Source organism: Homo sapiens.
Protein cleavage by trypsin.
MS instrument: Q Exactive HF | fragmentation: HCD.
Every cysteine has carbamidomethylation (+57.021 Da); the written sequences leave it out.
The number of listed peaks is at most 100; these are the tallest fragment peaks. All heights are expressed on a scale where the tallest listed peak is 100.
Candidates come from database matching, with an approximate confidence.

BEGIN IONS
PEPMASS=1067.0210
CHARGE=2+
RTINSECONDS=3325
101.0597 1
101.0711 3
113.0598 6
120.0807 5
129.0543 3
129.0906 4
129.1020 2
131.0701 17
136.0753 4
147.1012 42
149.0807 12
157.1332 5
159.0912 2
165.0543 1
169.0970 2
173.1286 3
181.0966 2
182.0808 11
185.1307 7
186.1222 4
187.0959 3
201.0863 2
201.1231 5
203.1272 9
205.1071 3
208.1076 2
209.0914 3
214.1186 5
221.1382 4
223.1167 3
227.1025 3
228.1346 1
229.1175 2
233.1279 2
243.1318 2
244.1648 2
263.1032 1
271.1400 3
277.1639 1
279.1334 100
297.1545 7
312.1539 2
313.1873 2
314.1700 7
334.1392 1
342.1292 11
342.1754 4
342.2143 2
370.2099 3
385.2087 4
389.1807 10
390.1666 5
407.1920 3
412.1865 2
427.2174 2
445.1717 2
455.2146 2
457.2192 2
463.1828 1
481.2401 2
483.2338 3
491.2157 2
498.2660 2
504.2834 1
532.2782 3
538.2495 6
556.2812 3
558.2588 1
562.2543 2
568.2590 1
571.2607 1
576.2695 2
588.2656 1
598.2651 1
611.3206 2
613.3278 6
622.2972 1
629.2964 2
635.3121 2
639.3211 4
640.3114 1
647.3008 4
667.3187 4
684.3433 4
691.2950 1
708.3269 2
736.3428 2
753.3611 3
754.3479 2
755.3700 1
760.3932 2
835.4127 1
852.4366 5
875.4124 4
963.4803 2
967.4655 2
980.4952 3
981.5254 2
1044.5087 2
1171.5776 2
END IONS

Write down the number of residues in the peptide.
19 residues.

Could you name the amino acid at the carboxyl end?
Y, tyrosine.

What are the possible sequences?
ALEAFDLDPAQWGVNVQPY - 99%

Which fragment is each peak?
182.0808: y1; 279.1334: y2; 407.1920: y3; 185.1307: b2; 314.1700: b3; 385.2087: b4; 532.2782: b5; 647.3008: b6; 760.3932: b7; 875.4124: b8; 1171.5776: b11; 389.1807: y3-H2O; 390.1666: y3-NH3; 629.2964: b6-H2O; 157.1332: a2; 504.2834: a5; 271.1400: internal GVN; 297.1545: internal PAQ; 313.1873: internal VNV; 334.1392: internal AFD; 342.1754: internal NVQ; 370.2099: internal GVNV; 457.2192: internal WGVN; 463.1828: internal EAFD; 483.2338: internal PAQW; 491.2157: internal FDLD; 639.3211: internal PAQWGV; 101.0711: imm Q; 120.0807: imm F; 136.0753: imm Y; 159.0912: imm W